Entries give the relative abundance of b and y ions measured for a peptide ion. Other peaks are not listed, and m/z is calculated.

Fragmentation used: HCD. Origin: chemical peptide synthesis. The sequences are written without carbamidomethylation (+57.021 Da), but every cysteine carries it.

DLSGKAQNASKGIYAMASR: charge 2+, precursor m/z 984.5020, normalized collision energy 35
175.119;350 "y1",
229.118;385 "b2",
262.151;227 "y2",
316.150;201 "b3",
333.188;341 "y3",
373.172;92 "b4",
464.229;282 "y4",
501.267;189 "b5",
535.266;356 "y5",
572.304;618 "b6",
634.824;46 "y12 2+",
698.329;556 "y6",
698.854;56 "y13 2+",
700.362;281 "b7",
717.373;28 "b14 2+",
734.372;212 "y14 2+",
798.420;222 "y15 2+",
811.413;176 "y7",
814.405;87 "b8",
818.412;108 "b16 2+",
826.930;274 "y16 2+",
853.930;36 "b17 2+",
868.435;999 "y8",
870.446;363 "y17 2+",
885.442;74 "b9",
926.989;252 "y18 2+",
972.474;37 "b10",
996.530;345 "y9",
1083.562;603 "y10",
1100.569;67 "b11",
1154.599;400 "y11",
1157.591;39 "b12",
1268.642;487 "y12",
1270.675;106 "b13",
1396.700;274 "y13",
1433.738;29 "b14",
1467.737;338 "y14"

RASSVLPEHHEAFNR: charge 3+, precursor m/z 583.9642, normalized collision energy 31
158.092;18 "b3 2+",
175.119;164 "y1",
289.162;44 "y2",
307.685;30 "b6 2+",
387.188;999 "y6 2+",
402.210;60 "b4",
436.230;131 "y3",
455.718;770 "y7 2+",
489.262;308 "b9 2+",
501.278;411 "b5",
507.267;496 "y4",
520.239;35 "y8 2+",
557.791;258 "b10 2+",
568.765;532 "y9 2+",
614.362;824 "b6",
622.313;247 "b11 2+",
625.307;55 "y10 2+",
636.310;954 "y5",
657.831;107 "b12 2+",
711.415;24 "b7",
761.873;43 "y13 2+",
773.369;828 "y6",
788.387;58 "b14 2+",
797.392;69 "y14 2+",
840.457;951 "b8",
910.428;142 "y7",
977.516;508 "b9",
1039.470;75 "y8",
1136.523;169 "y9"

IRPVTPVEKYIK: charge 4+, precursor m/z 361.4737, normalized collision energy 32
147.113;594 "y1",
260.197;183 "y2",
270.192;355 "b2",
284.184;58 "b5 2+",
292.844;139 "y7 3+",
367.245;85 "b3",
390.237;79 "y6 2+",
423.260;185 "y3",
438.763;336 "y7 2+",
466.314;999 "b4",
551.355;132 "y4",
680.398;380 "y5",
779.466;330 "y6",
876.519;87 "y7"

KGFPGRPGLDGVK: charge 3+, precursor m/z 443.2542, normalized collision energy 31
147.113;725 "y1",
186.124;78 "b2",
246.181;64 "y2",
303.203;331 "y3",
322.187;52 "b6 2+",
333.192;88 "b3",
487.266;178 "b5",
498.285;999 "y10 2+",
513.280;104 "b10 2+",
541.791;172 "b11 2+",
571.819;207 "y11 2+",
591.325;121 "b12 2+",
600.330;669 "y12 2+",
685.388;128 "y7",
995.563;221 "y10",
1025.553;129 "b10"